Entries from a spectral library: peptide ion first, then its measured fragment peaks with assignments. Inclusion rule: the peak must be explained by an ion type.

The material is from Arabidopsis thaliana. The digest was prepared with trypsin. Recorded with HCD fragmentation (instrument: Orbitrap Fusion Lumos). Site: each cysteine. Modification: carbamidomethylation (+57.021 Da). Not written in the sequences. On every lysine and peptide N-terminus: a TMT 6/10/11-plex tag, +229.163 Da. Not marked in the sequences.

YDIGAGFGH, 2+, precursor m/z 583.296
110.0713 473 immonium H
120.0808 260 immonium F
156.0769 999 y1
195.0879 141 y2-H2O
213.0984 590 y2
230.1704 630 intact tag
365.2394 211 a1
393.2342 246 b1
508.2617 347 b2
678.3676 302 b4
749.4056 267 b5
806.4273 519 b6
925.5007 257 a7
953.4954 253 b7
1010.5214 550 b8
How sure: 99%